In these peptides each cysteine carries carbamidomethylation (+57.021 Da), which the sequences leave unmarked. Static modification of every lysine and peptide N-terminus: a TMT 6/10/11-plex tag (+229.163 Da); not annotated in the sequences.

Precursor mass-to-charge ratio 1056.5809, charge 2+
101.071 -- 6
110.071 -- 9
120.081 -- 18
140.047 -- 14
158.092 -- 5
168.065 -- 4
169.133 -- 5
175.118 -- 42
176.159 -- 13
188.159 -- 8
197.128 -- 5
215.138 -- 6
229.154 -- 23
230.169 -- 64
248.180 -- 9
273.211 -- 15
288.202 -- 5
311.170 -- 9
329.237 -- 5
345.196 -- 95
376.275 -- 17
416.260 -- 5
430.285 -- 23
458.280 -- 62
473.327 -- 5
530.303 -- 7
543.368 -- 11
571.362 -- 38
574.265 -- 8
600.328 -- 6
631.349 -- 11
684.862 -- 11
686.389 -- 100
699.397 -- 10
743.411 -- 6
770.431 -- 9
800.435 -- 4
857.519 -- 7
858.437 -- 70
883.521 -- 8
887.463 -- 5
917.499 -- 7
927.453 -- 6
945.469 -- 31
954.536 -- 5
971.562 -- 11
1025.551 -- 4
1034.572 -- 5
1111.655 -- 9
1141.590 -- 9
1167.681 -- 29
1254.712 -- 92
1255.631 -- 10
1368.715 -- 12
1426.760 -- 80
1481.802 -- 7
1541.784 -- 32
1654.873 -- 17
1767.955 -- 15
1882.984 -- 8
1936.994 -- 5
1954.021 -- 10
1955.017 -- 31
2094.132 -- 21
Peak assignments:
y1: 175.118
y2: 288.202
y3: 416.260
y4: 530.303
y5: 631.349
y7: 857.519
y8: 971.562
y10: 1167.681
y11: 1254.712
y13: 1426.760
y14: 1541.784
y15: 1654.873
y16: 1767.955
b1: 345.196
b2: 458.280
b3: 571.362
b4: 686.389
b5: 743.411
b6: 858.437
b7: 945.469
b9: 1141.590
b10: 1255.631
b11: 1368.715
b12: 1481.802
y1-NH3: 158.092
y8-NH3: 954.536
b7-H2O: 927.453
a2: 430.285
a3: 543.368
internal PV-CO: 169.133
internal PV: 197.128
internal LT: 215.138
internal PVN: 311.170
immonium Q: 101.071
tag ion: 230.169
Sequence: DLIDGDSPVNLLTNQIR
Assignment confidence: 0.99
Formula: C88[13C]4H155N24[15N]O31
Calculated mass: 2111.1425 Da
Precursor mass error: +2.2 ppm
Backbone bonds with an ion: 15 of 16
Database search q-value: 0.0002
Precursor neutral mass: 2111.147 Da
Stretches of unproven order: P8-V9

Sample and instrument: The sample was prepared from Nematostella vectensis. Recorded for this sample: material: decellularized mesoglea (extracellular matrix). The protease used was trypsin. The spectra were recorded on Q Exactive.